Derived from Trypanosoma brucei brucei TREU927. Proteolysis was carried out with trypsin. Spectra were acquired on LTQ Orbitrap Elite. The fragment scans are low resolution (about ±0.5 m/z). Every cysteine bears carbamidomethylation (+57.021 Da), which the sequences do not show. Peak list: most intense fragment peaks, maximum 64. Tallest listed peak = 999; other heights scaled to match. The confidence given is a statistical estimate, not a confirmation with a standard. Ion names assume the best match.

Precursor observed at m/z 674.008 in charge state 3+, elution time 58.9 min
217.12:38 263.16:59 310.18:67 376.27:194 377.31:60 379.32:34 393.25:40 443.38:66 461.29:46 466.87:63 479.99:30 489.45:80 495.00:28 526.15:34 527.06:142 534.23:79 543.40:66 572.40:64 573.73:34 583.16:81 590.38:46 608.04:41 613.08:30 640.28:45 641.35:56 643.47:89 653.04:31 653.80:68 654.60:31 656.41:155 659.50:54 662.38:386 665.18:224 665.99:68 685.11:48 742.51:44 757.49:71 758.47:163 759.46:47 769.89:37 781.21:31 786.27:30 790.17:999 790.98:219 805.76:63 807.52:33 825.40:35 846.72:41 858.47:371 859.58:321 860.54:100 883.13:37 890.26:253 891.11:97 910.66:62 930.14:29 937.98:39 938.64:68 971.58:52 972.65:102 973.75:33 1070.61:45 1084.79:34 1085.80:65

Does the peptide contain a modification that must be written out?
Negative.

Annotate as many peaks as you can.
393.25 → y(3)+ +FAR
641.35 → y(11)++
790.17 → y(14)++ +PLS
527.06 → y(14)+++
890.26 → y(16)++ +SI
376.27 → y(3)-NH3+
377.31 → y(3)-NH3+ M+1

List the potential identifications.
#1 QLSIPLSSFDSHSLDFAR [98%]

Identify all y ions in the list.
y3, y11, y14 and y16.

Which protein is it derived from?
Uncharacterized protein (Tb06.2N9.90, Q585A0), residues 38 to 55.